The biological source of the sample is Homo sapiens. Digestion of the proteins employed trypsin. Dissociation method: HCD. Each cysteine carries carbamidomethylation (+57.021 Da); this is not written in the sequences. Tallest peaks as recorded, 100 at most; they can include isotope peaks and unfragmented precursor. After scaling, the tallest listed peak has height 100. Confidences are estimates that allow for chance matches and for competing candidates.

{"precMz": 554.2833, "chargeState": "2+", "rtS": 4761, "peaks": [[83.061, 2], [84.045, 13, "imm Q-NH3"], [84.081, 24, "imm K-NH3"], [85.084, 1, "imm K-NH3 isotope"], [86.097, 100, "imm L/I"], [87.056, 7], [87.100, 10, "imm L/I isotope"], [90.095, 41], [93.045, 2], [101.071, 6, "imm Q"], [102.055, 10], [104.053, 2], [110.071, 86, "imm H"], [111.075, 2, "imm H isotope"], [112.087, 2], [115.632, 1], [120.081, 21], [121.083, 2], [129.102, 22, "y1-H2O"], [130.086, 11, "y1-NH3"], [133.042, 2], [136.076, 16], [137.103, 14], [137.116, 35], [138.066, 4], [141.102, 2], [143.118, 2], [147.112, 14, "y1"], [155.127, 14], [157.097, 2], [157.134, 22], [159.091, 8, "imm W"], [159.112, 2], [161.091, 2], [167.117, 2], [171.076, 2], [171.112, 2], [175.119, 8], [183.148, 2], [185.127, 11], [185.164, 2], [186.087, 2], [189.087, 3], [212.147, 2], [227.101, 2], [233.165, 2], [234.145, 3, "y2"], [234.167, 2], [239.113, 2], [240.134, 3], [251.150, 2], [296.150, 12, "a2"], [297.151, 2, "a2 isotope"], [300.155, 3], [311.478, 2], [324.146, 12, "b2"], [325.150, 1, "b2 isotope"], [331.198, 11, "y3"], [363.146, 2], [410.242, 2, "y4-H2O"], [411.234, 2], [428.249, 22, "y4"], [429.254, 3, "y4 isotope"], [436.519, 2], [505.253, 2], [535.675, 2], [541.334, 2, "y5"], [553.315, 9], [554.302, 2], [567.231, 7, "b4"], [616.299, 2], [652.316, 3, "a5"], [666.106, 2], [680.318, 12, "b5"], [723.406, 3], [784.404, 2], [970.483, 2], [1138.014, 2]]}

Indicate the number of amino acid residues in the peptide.
It contains 9 residues.

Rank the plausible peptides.
HWQDLPPSK - 99%

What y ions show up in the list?
y1, y2, y3, y4 and y5.

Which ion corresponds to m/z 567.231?
m/z 567.231 corresponds to b4, i.e. the first 4 residues (HWQD), charge 1+.

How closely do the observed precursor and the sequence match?
By calculation the m/z is 554.2827, which means an error of +1.0 ppm.